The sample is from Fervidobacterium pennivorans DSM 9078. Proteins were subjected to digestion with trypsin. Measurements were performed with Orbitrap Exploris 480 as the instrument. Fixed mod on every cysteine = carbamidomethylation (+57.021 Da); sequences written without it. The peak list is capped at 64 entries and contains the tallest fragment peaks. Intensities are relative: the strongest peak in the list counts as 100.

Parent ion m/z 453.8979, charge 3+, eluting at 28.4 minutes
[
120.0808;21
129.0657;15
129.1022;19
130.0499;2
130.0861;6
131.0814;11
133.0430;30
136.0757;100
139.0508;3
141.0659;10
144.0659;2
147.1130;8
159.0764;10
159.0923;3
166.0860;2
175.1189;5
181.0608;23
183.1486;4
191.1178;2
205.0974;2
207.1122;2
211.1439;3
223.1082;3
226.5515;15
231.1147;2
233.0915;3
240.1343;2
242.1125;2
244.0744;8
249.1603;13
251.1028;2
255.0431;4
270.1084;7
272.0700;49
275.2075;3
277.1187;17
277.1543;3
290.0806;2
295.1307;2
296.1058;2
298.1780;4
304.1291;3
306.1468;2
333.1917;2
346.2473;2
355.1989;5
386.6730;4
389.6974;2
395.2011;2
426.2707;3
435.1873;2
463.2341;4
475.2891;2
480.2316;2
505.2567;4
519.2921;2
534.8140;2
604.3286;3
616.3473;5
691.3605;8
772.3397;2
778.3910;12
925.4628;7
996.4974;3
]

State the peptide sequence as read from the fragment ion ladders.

The neutral mass is 1358.672 Da for the 3+ precursor at m/z 453.8979.

The y series goes from the C-terminus, and its starting value is water plus a proton (19.018):
y1 147.1130: +128.0952 = K
y2 275.2075: +128.0945 = K
y3 346.2473: +71.0398 = A
y4 475.2891: +129.0418 = E
y5 604.3286: +129.0395 = E
y6 691.3605: +87.0319 = S
y7 778.3910: +87.0305 = S
y8 925.4628: +147.0718 = F
y9 996.4974: +71.0346 = A
Difference between MH+ and the last y ion: 363.18 = an unassigned stretch

From these steps alone: <363.18>AFSSEEAKK.

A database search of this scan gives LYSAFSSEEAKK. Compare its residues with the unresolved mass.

LYS weighs 363.179, for the gap of 363.18.
The peptide's calculated mass is 1358.672 Da.

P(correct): 99%
Annotated peaks:
imm. F	120.0808
y1-H2O	129.1022
y1-NH3	130.0861
imm. Y	136.0757
y1	147.1130
a2	249.1603
y2	275.2075
b2	277.1543
int(SAF)	306.1468
y3	346.2473
y7 2+	389.6974
y8 2+	463.2341
y4	475.2891
y5	604.3286
y6	691.3605
y7	778.3910
y8	925.4628
y9	996.4974